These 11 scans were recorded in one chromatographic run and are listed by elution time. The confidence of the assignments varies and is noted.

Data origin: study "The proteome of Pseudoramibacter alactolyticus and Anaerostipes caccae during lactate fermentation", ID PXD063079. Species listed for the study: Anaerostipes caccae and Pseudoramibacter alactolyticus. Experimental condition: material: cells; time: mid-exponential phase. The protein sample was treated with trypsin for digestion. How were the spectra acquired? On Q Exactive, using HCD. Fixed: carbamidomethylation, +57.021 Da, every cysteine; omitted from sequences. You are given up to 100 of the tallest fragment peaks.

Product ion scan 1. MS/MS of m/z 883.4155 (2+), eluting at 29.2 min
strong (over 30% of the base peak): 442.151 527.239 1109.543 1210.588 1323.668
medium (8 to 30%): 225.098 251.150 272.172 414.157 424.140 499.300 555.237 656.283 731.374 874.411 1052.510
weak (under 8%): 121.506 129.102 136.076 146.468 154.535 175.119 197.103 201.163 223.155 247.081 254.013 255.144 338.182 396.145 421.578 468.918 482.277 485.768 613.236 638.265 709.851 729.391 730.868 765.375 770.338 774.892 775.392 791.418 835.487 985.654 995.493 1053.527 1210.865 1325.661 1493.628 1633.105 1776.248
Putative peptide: GCSHITGGGFYENIPR as its M+1 isotope
Chance of being right: 0.99
Alternative assignments: none found
Chemical formula: C76H113N23O24S | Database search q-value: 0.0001
Fragment matches:
136.076 Y immonium
175.119 y1
197.103 int SH-CO
223.155 int HI-CO
225.098 int SH
251.150 int HI
255.144 y2-NH3
272.172 y2
338.182 int SHI
414.157 a4
424.140 b4-H2O
442.151 b4
482.277 y4-NH3
499.300 y4
527.239 a5
555.237 b5
638.265 b6-H2O
656.283 b6
730.868 y13^2
731.374 y13^2 iso1
765.375 y14-H2O^2
874.411 precursor-NH3^2
995.493 y8
1052.510 y9
1109.543 y10
1210.588 y11
1323.668 y12

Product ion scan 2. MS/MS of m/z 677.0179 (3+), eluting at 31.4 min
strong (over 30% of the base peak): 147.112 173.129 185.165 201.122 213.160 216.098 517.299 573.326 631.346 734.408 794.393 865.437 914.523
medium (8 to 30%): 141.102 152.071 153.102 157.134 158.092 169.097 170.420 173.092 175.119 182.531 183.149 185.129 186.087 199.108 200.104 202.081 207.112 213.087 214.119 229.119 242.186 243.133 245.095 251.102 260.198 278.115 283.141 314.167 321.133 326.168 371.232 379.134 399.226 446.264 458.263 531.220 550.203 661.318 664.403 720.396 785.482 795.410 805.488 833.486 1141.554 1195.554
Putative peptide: LKEISYVNSEAYNAGELK as its M+1 isotope
Chance of being right: 0.99
Alternative assignments: none found
Chemical formula: C90H142N22O31 | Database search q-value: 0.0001
Fragment matches:
147.112 y1
242.186 b2
260.198 y2
371.232 b3
446.264 y4
458.263 int KEIS
517.299 y5
631.346 y6
734.408 b6
794.393 y7
805.488 a7
833.486 b7
865.437 y8
1195.554 y11

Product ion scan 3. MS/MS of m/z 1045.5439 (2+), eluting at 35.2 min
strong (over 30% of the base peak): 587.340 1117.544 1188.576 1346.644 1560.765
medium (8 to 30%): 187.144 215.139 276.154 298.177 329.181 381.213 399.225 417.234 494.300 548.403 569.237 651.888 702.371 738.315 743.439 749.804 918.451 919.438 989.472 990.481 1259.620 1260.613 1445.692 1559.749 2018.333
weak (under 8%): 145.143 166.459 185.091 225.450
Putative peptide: TITTLNVSAAGAATDDPTIEK as its M+1 isotope
Chance of being right: 0.99
Alternative assignments: none found
Chemical formula: C88H149N23O35 | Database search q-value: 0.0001
Fragment matches:
187.144 a2
215.139 b2
276.154 y2
298.177 b3-H2O
329.181 int TLN
399.225 b4-H2O
417.234 b4
587.340 y5
702.371 y6
743.439 b7
918.451 y8
989.472 y9
990.481 y9 iso1
1117.544 y11
1188.576 y12
1259.620 y13
1260.613 y13 iso1
1346.644 y14
1445.692 y15
1559.749 y16
1560.765 y16 iso1

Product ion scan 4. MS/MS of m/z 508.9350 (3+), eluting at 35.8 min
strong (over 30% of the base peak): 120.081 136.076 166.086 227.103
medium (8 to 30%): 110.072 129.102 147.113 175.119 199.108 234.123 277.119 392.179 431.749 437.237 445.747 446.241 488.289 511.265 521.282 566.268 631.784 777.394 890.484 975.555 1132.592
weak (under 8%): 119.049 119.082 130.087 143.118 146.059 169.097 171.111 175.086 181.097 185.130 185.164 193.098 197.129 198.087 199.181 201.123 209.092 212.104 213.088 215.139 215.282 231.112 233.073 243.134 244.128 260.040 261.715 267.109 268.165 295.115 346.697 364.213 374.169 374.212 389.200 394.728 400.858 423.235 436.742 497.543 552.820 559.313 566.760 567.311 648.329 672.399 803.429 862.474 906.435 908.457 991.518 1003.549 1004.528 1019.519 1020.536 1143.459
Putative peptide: RKGNTYGLIEPEF as its M+1 isotope
Chance of being right: 0.45
Alternative assignments: none found
Fragment matches:
120.081 F immonium
136.076 Y immonium
143.118 int GL-CO
166.086 y1
171.111 int GL
199.108 int EP-CO
209.092 int EP-H2O
215.139 int IE-CO
227.103 int EP
243.134 int IE
277.119 y2-H2O
374.169 y3-H2O
389.200 b7^2
392.179 y3
436.742 b8-H2O^2
437.237 b8-NH3^2
445.747 b8^2
777.394 b7
890.484 b8
1003.549 b9
1132.592 b10

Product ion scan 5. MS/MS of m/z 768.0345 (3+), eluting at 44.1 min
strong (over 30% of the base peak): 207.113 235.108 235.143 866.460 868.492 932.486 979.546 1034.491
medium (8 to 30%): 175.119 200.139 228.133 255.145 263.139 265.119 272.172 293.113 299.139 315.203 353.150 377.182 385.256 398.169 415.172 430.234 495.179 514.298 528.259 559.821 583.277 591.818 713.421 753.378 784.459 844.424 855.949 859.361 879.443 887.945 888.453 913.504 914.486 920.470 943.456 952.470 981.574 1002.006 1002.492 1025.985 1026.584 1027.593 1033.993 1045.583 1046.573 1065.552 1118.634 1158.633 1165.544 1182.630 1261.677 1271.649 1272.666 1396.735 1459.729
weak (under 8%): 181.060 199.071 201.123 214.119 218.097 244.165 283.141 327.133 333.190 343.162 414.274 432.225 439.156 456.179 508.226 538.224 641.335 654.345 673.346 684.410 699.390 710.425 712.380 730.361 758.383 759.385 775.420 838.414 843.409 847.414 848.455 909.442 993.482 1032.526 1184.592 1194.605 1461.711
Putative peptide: AYYESDINYHIGTM[Oxidation]IEIPR as its M+1 isotope
Chance of being right: 0.99
Alternative assignments: none found
Chemical formula: C103H153N25O33S | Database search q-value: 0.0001
Fragment matches:
175.119 y1
207.113 a2
235.108 b2
255.145 y2-NH3
272.172 y2
343.162 int DIN
385.256 y3
398.169 b3
415.172 int NYH
456.179 int YYE
514.298 y4
528.259 int INYH
559.821 y10-CH4SO^2
591.818 y10^2
673.346 y11^2
730.361 y12^2
844.424 y14^2
855.949 y15-CH4SO^2
868.492 y8-CH4SO
887.945 y15^2
888.453 y15^2 iso1
914.486 y8-H2O
920.470 y16-CH4SO^2
932.486 y8
943.456 y16-H2O^2
952.470 y16^2
981.574 y9-CH4SO
1033.993 y17^2
1034.491 y17^2 iso1
1045.583 y9
1118.634 y10-CH4SO
1182.630 y10
1459.729 y12

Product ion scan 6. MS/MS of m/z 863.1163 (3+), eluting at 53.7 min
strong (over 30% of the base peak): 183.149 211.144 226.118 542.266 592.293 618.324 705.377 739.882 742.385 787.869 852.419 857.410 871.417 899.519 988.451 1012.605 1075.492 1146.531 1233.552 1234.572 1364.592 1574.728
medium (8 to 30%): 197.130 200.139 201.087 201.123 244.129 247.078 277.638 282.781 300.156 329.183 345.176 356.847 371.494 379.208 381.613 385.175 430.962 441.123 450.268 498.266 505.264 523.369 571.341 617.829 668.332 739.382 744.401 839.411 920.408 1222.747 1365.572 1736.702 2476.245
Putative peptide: LTDKITLNIPLMSASMDTVTEHR as its M+1 isotope
Chance of being right: 0.99
Alternative assignments: none found
Chemical formula: C110H188N30O37S2 | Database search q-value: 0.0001
Fragment matches:
183.149 int IP-CO
197.130 b2-H2O
201.123 int TV
211.144 int IP
244.129 int DK
329.183 int TLN
345.176 int TDK
542.266 y4
571.341 b5
742.385 y6
787.869 y14^2
857.410 y7
899.519 b8
988.451 y8
1012.605 b9
1075.492 y9
1146.531 y10
1222.747 b11
1233.552 y11
1364.592 y12
1574.728 y14

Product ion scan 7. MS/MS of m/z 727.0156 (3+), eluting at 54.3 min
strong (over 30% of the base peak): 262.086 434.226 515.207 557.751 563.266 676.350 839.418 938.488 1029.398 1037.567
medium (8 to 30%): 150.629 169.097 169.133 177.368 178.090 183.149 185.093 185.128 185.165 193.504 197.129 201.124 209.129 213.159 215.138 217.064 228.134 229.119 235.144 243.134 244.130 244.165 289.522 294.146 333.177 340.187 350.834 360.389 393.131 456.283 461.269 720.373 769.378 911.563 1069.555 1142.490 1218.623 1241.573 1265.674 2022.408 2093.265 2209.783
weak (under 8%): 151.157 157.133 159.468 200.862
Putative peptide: M[Oxidation]NMTEYKDIVVYIETADK
Chance of being right: 0.98
Alternative assignments: none found
Chemical formula: C95H151N21O33S2 | Precursor error: +1.2 ppm | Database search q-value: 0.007
Fragment matches:
185.165 int IV-CO
201.124 int DI-CO
213.159 int IV
215.138 int IE-CO
229.119 int DI
243.134 int IE
244.130 y2-H2O
262.086 b2
333.177 y3
393.131 b3
434.226 y4
456.283 int KDIV
515.207 b8^2
563.266 y5
676.350 y6
839.418 y7
938.488 y8
1029.398 b8
1037.567 y9
1142.490 b9
1241.573 b10
1265.674 y11

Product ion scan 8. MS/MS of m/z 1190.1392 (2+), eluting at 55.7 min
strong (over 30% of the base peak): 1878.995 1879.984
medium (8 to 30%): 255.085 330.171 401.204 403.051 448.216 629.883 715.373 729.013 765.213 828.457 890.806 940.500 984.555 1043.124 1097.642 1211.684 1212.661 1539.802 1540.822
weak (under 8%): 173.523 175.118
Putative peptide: LTDAVPEINDVNLGVLPAVEGSR as its M+1 isotope
Chance of being right: 0.90
Alternative assignments: LTDAVPEINDVN[Deamidated]LGVLPAVEGSR 0.05
Deamidation and a 13C precursor both add about 1 Da.
Chemical formula: C103H172N28O36 | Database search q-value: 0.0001
Fragment matches for the first candidate:
175.118 y1
330.171 b3
401.204 b4
448.216 y4
715.373 y7
828.457 y8
984.555 y10
1097.642 y11
1211.684 y12
1539.802 y15
1878.995 y18
1879.984 y18 iso1

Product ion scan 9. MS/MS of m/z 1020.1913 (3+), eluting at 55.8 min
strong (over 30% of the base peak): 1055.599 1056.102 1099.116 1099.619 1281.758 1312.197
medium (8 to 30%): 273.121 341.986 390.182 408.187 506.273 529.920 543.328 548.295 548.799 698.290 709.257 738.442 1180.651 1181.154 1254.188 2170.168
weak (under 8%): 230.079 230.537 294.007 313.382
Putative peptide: GSAGYDFYSPVDFELKPGETIKIPTGIR as its M+1 isotope
Chance of being right: 0.90
Alternative assignments: none found
Chemical formula: C141H213N33O43 | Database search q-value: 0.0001
Fragment matches:
273.121 b4
543.328 y5
1055.599 y19^2
1056.102 y19^2 iso1
1099.116 y20^2
1099.619 y20^2 iso1
1180.651 y21^2
1181.154 y21^2 iso1
1254.188 y22^2
1281.758 y12

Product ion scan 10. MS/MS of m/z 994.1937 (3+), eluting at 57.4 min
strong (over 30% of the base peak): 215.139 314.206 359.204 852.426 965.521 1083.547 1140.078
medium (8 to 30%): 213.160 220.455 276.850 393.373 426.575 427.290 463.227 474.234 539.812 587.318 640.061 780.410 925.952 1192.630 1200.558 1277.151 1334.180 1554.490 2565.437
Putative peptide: TIVLFQIGEKPM[Oxidation]EDGLNILGAHIDSPR as its M+1 isotope
Chance of being right: 0.75
Alternative assignments: TIVLFQIGEKPM[Oxidation]EDGLN[Deamidated]ILGAHIDSPR 0.05; TIVLFQIGEKP[Oxidation]MEDGLNILGAHIDSPR as its M+1 isotope 0.05
Fragment matches for the first candidate:
213.160 int IV
215.139 b2
314.206 b3
359.204 y3
427.290 b4
474.234 y4
539.812 y10^2
587.318 y5
852.426 y8
925.952 y17^2
965.521 y9
1192.630 y11
1277.151 y23^2

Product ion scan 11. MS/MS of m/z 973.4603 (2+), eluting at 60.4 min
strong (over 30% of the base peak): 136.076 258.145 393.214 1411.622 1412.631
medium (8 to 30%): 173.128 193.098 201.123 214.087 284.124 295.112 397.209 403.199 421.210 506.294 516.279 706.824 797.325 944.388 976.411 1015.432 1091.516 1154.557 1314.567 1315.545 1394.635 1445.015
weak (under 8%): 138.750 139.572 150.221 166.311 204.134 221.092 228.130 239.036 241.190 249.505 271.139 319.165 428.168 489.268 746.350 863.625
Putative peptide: SLGYLPGEIAFMDDMTGK as its M+1 isotope
Chance of being right: 0.99
Alternative assignments: none found
Chemical formula: C86H133N19O28S2 | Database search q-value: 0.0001
Fragment matches:
136.076 Y immonium
173.128 a2
193.098 int GY-CO
201.123 b2
204.134 y2
221.092 int GY
258.145 b3
284.124 int PGE
393.214 a4
397.209 int LPGE
403.199 b4-H2O
421.210 b4
516.279 b5-H2O
797.325 y7
944.388 y8
1015.432 y9
1314.567 y12
1411.622 y13
1412.631 y13 iso1